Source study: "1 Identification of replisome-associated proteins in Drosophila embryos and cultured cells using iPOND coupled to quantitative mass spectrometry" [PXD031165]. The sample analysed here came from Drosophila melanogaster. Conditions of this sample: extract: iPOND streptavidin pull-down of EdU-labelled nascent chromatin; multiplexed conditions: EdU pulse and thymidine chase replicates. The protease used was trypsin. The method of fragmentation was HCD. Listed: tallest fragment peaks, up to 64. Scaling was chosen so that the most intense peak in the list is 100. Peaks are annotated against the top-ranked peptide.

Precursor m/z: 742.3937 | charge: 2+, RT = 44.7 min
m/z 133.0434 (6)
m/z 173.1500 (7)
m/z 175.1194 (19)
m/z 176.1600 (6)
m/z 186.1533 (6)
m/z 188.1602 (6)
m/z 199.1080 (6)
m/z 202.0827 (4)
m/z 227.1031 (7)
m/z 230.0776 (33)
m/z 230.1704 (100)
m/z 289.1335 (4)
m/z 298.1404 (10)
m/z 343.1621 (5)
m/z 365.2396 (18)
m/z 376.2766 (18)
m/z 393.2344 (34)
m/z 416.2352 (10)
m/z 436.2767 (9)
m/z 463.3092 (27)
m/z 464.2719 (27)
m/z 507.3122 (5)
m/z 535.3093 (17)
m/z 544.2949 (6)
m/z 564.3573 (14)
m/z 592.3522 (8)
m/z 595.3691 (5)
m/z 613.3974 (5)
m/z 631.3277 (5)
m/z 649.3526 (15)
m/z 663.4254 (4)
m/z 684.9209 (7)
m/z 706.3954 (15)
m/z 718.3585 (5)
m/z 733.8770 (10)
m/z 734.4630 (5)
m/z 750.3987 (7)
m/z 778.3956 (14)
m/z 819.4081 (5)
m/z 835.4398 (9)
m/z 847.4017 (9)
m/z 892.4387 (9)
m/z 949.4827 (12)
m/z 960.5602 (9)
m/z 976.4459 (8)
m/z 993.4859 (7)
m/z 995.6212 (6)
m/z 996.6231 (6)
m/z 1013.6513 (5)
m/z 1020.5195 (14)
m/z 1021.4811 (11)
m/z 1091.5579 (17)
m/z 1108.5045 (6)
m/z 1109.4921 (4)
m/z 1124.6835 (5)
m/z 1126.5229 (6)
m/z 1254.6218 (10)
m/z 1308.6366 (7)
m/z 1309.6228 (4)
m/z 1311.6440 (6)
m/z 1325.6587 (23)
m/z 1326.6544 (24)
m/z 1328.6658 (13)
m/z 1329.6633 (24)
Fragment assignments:
- 376.2766: y1 +K[+229.1629]
- 463.3092: y2 +S
- 592.3522: y3 +E
- 706.3954: y4 +N
- 835.4398: y5 +E
- 949.4827: y6 +N
- 1020.5195: y7 +A
- 1091.5579: y8 +A
- 393.2344: b1 +[+229.1629]-Y
- 464.2719: b2 +A
- 535.3093: b3 +A
- 649.3526: b4 +N
- 778.3956: b5 +E
- 892.4387: b6 +N
- 1021.4811: b7 +E
- 1108.5045: b8 +S
- 365.2396: a1
- 436.2767: a2
- 507.3122: a3
- 750.3987: a5
- 993.4859: a7
- 733.8770: parent-NH3(2+)
- 230.1704: cleaved tag
Sequence: [+229.1629]-YAANENESK[+229.1629]
ID confidence: 99%
Formula: C58[13C]8H104N14[15N]2O22
Error: +0.6 ppm
Matched intensity: 53%
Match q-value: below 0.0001